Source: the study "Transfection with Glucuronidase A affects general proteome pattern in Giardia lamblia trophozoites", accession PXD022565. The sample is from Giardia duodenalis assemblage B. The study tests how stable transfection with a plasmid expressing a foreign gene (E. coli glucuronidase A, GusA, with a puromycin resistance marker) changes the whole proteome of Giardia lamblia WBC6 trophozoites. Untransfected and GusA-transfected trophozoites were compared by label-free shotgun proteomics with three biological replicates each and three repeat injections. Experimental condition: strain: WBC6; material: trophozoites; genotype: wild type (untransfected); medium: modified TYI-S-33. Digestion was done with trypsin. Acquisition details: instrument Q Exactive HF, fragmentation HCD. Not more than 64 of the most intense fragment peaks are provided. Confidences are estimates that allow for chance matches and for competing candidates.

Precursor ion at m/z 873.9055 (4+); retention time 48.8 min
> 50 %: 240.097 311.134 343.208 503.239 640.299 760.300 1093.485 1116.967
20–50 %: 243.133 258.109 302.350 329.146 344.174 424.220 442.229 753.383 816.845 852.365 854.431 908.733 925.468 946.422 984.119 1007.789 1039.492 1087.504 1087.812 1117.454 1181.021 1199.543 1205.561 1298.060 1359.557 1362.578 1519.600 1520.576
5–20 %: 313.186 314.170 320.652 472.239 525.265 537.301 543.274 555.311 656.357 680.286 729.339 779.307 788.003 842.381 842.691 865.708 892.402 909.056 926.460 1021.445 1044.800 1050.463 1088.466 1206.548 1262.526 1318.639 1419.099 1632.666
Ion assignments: 343.208 [y3 +PAR]; 503.239 [y4 +C[Carbamidomethyl]]; 640.299 [y5 +H]; 320.652 [y5++]; 753.383 [y6 +L]; 854.431 [y7 +T]; 925.468 [y8 +A]; 1039.492 [y9 +N]; 1199.543 [y10 +C[Carbamidomethyl]]; 1359.557 [y11 +C[Carbamidomethyl]]; 680.286 [y11++]; 1519.600 [y12 +C[Carbamidomethyl]]; 760.300 [y12++]; 1632.666 [y13 +L]; 816.845 [y13++]; 852.365 [y14++ +A]; 1088.466 [y18++]; 1116.967 [y19++ +G]; 1181.021 [y20++ +K]; 1262.526 [y21++ +Y]; 1298.060 [y22++ +A]; 865.708 [y22+++]; 1362.578 [y23++ +E]; 908.733 [y23+++]; 1419.099 [y24++ +I]; 946.422 [y24+++]; 984.119 [y25+++ +I]; 1007.789 [y26+++ +A]; 1050.463 [y27+++ +Q]; 1093.485 [y28+++ +E]; 472.239 [b4]; 543.274 [b5 +A]; 656.357 [b6 +I]; 525.265 [b5-H2O]; 240.097 [internal EQ-H2O]; 243.133 [internal IE]; 258.109 [internal EQ]; 311.134 [internal EQA-H2O]; 313.186 [internal QAI]; 314.170 [internal IEA]; 329.146 [internal EQA]; 442.229 [internal IEQA]
Proposed peptides: {"TIEQAIIEAYKGDDELALC[Carbamidomethyl]C[Carbamidomethyl]C[Carbamidomethyl]NATLHC[Carbamidomethyl]PAR": "50%", "TIEQALIEAYKGDDELALC[Carbamidomethyl]C[Carbamidomethyl]C[Carbamidomethyl]NATLHC[Carbamidomethyl]PAR": "50%"}
Precursor neutral mass: 3491.593 Da